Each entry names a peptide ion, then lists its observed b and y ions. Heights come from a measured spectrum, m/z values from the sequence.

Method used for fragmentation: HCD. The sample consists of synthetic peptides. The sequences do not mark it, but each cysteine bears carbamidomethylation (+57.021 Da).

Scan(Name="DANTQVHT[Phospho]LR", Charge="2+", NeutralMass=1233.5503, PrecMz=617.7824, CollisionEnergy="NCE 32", masses=np.array([175.119, 187.071, 288.203, 301.114, 402.162, 467.729, 469.217, 524.750, 530.221, 606.276, 629.289, 705.344, 766.348, 833.403, 934.451, 947.362]), heights=np.array([670, 670, 1000, 420, 540, 340, 200, 360, 280, 460, 340, 590, 270, 110, 390, 80]), label=["y1", "b2", "y2", "b3", "b4", "y7^2+", "y3", "y8^2+", "b5", "y4", "b6", "y5", "b7", "y6", "y7", "b8"])

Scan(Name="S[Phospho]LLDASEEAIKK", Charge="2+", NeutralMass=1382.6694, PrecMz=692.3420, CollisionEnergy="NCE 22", masses=np.array([147.113, 275.208, 281.090, 388.292, 394.174, 459.329, 495.759, 509.201, 552.301, 580.238, 588.372, 608.843, 717.414, 804.446, 875.483, 990.510, 996.392, 1103.594, 1109.476, 1237.571]), heights=np.array([130, 200, 210, 60, 380, 120, 60, 200, 750, 60, 100, 300, 120, 430, 570, 1000, 20, 180, 50, 30]), label=["y1", "y2", "b2", "y3", "b3", "y4", "y9^2+", "b4", "y10^2+", "b5", "y5", "y11^2+", "y6", "y7", "y8", "y9", "b9", "y10", "b10", "b11"])

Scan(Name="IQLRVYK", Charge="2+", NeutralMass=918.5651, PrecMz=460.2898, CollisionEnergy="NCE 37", masses=np.array([147.113, 242.150, 256.171, 310.176, 355.234, 403.748, 409.245, 511.335, 565.346, 610.404, 678.430, 773.467, 806.488]), heights=np.array([240, 210, 50, 140, 20, 60, 60, 310, 130, 130, 1000, 90, 1000]), label=["y1", "b2", "b4^2+", "y2", "b3", "y6^2+", "y3", "b4", "y4", "b5", "y5", "b6", "y6"])

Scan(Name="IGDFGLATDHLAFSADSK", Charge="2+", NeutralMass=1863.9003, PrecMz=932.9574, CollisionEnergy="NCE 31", masses=np.array([147.113, 171.113, 234.145, 286.140, 349.172, 420.209, 433.208, 488.248, 490.230, 507.241, 596.286, 603.314, 631.804, 654.309, 674.351, 688.346, 716.857, 725.346, 790.391, 816.389, 838.430, 847.905, 876.415, 890.425, 975.489, 1027.484, 1090.516, 1140.568, 1191.564, 1211.605, 1262.601, 1358.674, 1375.685, 1432.707, 1445.706, 1516.743, 1579.775, 1631.770]), heights=np.array([240, 140, 1000, 640, 280, 170, 70, 30, 440, 450, 60, 140, 140, 430, 90, 160, 220, 590, 430, 20, 310, 120, 250, 80, 410, 240, 250, 230, 530, 200, 710, 130, 140, 270, 50, 30, 30, 190]), label=["y1", "b2", "y2", "b3", "y3", "y4", "b4", "y9^2+", "b5", "y5", "y11^2+", "b6", "y12^2+", "y6", "b7", "y13^2+", "y14^2+", "y7", "y15^2+", "b16^2+", "y8", "y16^2+", "y17^2+", "b9", "y9", "b10", "y10", "b11", "y11", "b12", "y12", "b13", "y13", "y14", "b14", "b15", "y15", "b16"])

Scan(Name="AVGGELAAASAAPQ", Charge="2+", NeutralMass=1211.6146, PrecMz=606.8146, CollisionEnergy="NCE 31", masses=np.array([147.076, 171.113, 244.129, 315.166, 414.198, 527.282, 598.320, 669.357, 740.394, 827.426, 898.463]), heights=np.array([130, 20, 1000, 50, 10, 20, 40, 50, 40, 10, 20]), label=["y1", "b2", "y2", "y3", "b5", "b6", "b7", "b8", "b9", "b10", "b11"])

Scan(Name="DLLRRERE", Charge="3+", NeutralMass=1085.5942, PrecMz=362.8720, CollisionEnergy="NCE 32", masses=np.array([148.060, 229.118, 295.156, 304.162, 327.706, 429.749, 433.204, 470.278]), heights=np.array([250, 625, 625, 1000, 250, 375, 750, 375]), label=["y1", "b2", "y4^2+", "y2", "b5^2+", "y6^2+", "y3", "b7^2+"])

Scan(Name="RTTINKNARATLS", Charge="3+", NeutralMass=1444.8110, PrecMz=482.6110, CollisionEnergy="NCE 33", masses=np.array([106.050, 219.134, 258.156, 293.669, 357.716, 359.204, 414.738, 430.751, 450.257, 472.288, 487.773, 528.307, 547.320, 563.826, 586.331, 614.349, 618.357, 645.362, 670.891, 714.426, 732.400, 860.495, 974.538]), heights=np.array([500, 120, 30, 10, 90, 490, 120, 120, 30, 710, 40, 110, 110, 70, 560, 1000, 580, 20, 470, 180, 900, 160, 60]), label=["y1", "y2", "b2", "b5^2+", "b6^2+", "b3", "b7^2+", "y8^2+", "b8^2+", "b4", "y9^2+", "b9^2+", "y5", "b10^2+", "b5", "b11^2+", "y6", "y12^2+", "b12^2+", "b6", "y7", "y8", "y9"])

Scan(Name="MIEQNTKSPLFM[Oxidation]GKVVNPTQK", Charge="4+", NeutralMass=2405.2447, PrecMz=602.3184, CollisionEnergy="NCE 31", masses=np.array([147.113, 245.132, 275.171, 374.174, 376.219, 423.213, 457.277, 466.729, 473.272, 485.788, 492.274, 515.255, 541.274, 559.305, 563.983, 574.297, 587.315, 597.666, 616.276, 632.840, 635.680, 645.332, 678.366, 686.383, 689.382, 711.367, 717.324, 721.381, 737.908, 759.075, 781.424, 785.452, 845.471, 895.995, 913.547, 932.451, 953.017, 970.568, 1117.603, 1264.672]), heights=np.array([290, 380, 190, 50, 50, 20, 20, 20, 300, 70, 80, 10, 20, 110, 30, 50, 200, 30, 20, 220, 90, 30, 170, 240, 90, 20, 20, 1000, 280, 600, 290, 250, 140, 50, 40, 20, 110, 130, 40, 20]), label=["y1", "b2", "y2", "b3", "y3", "b7^2+", "y8^2+", "b8^2+", "y4", "y9^2+", "y13^3+", "b9^2+", "b14^3+", "y10^2+", "y15^3+", "b15^3+", "y5", "y16^3+", "b5", "y11^2+", "y17^3+", "b11^2+", "y18^3+", "y6", "y12^2+", "b19^3+", "b6", "y19^3+", "y13^2+", "y20^3+", "y14^2+", "y7", "y15^2+", "y16^2+", "y8", "b8", "y17^2+", "y9", "y10", "y11"])